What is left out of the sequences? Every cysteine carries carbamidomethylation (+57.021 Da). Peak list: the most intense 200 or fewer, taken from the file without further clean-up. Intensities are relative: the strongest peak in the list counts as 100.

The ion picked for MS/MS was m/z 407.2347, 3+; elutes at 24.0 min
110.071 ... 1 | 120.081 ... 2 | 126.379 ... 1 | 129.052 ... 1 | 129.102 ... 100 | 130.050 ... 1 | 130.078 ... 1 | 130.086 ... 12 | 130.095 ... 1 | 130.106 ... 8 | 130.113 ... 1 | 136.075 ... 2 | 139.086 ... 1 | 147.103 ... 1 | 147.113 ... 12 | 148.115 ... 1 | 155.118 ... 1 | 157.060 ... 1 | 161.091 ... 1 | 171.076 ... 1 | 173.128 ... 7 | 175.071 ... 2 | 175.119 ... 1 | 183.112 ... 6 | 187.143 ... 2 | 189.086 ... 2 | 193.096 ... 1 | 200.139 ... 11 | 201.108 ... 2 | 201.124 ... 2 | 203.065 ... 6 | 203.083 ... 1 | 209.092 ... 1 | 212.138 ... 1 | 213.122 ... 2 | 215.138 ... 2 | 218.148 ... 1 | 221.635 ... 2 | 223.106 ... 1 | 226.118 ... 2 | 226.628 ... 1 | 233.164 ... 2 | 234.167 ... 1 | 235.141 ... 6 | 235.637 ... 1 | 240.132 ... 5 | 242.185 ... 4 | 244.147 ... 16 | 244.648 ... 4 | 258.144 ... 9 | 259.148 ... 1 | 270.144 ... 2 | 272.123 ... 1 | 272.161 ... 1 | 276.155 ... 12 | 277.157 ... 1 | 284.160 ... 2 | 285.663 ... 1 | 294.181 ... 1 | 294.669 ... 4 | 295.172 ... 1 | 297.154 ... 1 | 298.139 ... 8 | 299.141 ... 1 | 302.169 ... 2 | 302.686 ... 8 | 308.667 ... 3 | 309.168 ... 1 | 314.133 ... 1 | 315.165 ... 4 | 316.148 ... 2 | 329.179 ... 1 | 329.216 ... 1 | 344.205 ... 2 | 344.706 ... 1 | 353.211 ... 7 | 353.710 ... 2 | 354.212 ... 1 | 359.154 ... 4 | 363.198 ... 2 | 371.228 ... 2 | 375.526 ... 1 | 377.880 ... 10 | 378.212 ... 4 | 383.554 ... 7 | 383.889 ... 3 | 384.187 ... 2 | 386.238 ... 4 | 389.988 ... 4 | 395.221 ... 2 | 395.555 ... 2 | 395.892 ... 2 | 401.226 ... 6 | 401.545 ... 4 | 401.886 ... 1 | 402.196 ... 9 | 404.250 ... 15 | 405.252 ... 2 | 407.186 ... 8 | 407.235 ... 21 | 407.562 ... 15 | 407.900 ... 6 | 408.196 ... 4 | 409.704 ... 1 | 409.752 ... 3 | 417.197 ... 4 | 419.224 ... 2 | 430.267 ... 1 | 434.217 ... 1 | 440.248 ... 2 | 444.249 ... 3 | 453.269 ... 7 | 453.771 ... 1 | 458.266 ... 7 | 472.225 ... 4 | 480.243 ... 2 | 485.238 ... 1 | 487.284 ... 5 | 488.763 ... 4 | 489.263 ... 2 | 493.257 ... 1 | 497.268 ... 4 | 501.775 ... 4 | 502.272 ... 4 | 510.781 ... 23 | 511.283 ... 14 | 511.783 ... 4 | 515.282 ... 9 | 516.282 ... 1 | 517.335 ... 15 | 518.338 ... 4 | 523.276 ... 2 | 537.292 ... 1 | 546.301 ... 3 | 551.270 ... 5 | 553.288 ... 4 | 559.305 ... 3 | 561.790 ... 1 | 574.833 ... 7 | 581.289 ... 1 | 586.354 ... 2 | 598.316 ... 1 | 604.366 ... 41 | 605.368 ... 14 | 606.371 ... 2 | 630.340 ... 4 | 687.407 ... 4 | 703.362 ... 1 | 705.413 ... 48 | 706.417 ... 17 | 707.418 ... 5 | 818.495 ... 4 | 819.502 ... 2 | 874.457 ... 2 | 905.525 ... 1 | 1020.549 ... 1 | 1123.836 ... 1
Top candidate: AKDSITSLKEK
How sure: 0.99
Modifications: none; Molecular formula: C52H94N14O19; Monoisotopic mass: 1218.6820 Da; Matched intensity: 73%; Backbone bonds with an ion: 10 of 10; Protein: Testis-specific serine kinase substrate (TSKS, Q9UJT2); Protein's organism: Homo sapiens; Measured neutral mass: 1218.682 Da
Peaks accounted for: 129.102 -> y1-H2O | 130.086 -> y1-NH3 | 147.113 -> y1 | 148.115 -> y1 iso1 | 161.091 -> int. TS-CO | 171.076 -> int. TS-H2O | 173.128 -> int. SI-CO | 175.071 -> int. DS-CO | 183.112 -> b2-NH3 | 187.143 -> int. IT-CO | 189.086 -> int. TS | 200.139 -> b2 | 201.124 -> int. SI | 203.065 -> int. DS | 215.138 -> int. IT | 242.185 -> int. LK | 258.144 -> b5^2 | 276.155 -> y2 | 277.157 -> y2 iso1 | 284.160 -> int. SIT-H2O | 297.154 -> b3-H2O | 298.139 -> b3-NH3 | 299.141 -> b3-NH3 iso1 | 302.169 -> int. SIT | 302.686 -> y5^2 | 308.667 -> b6^2 | 309.168 -> b6^2 iso1 | 315.165 -> b3 | 316.148 -> int. DSI | 329.216 -> int. SLK | 344.205 -> y6-H2O^2 | 344.706 -> y6-H2O^2 iso1 | 353.211 -> y6^2 | 353.710 -> y6^2 iso1 | 354.212 -> y6^2 iso2 | 371.228 -> int. LKE | 383.554 -> y10^3 | 383.889 -> y10^3 iso1 | 384.187 -> b4-H2O | 386.238 -> y3-H2O | 401.226 -> precursor-H2O^3 | 402.196 -> b4 | 404.250 -> y3 | 405.252 -> y3 iso1 | 407.235 -> precursor^3 | 409.752 -> y7^2 | 417.197 -> int. DSIT | 430.267 -> int. TSLK | 453.269 -> y8^2 | 453.771 -> y8^2 iso1 | 487.284 -> a5 | 497.268 -> b5-H2O | 501.775 -> y9-H2O^2 | 502.272 -> y9-NH3^2 | 510.781 -> y9^2 | 511.283 -> y9^2 iso1 | 511.783 -> y9^2 iso2 | 515.282 -> b5 | 516.282 -> b5 iso1 | 517.335 -> y4 | 518.338 -> y4 iso1 | 537.292 -> b10^2 | 574.833 -> y10^2 | 586.354 -> y5-H2O | 598.316 -> b6-H2O | 604.366 -> y5 | 605.368 -> y5 iso1 | 606.371 -> y5 iso2 | 687.407 -> y6-H2O | 703.362 -> b7 | 705.413 -> y6 | 706.417 -> y6 iso1 | 707.418 -> y6 iso2 | 818.495 -> y7 | 819.502 -> y7 iso1 | 905.525 -> y8 | 1020.549 -> y9

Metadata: Organism of origin: Homo sapiens. For digestion, trypsin was used. Peptide fragmentation: HCD.